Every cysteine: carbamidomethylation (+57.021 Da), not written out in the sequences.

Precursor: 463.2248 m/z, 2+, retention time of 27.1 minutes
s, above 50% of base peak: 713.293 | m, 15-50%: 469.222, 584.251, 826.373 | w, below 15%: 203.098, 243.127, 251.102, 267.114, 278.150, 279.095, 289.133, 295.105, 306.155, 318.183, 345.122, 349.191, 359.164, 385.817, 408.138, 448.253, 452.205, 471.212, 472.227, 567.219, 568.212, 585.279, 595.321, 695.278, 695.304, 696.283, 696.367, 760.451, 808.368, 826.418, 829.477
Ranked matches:
  VLEDYMR 99%
Modifications: none
Elemental formula: C40H64N10O13S
Calculated monoisotopic mass: 924.4375 Da
Precursor mass error: -2.7 ppm
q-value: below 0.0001
Protein match: Threonine--tRNA ligase (thrS, B8GZS7)
Residues: 281-287
Organism: Caulobacter vibrioides
Measured neutral mass: 924.435 Da
Fragment assignments: y5+ at 713.293, y6+ at 826.373, y3+ at 469.222, y4+ at 584.251, y5-H2O+ at 695.278, int DY at 279.095, y2-NH3+ at 289.133, int EDY at 408.138, y6-H2O+ at 808.368, y4-NH3+ at 567.219, int DY-CO at 251.102, y2+ at 306.155

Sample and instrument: Organism of origin: Caulobacter vibrioides NA1000. Sample conditions: strain: NA1000; material: whole cells. Proteins were proteolysed with trypsin. Source instrument: timsTOF Pro.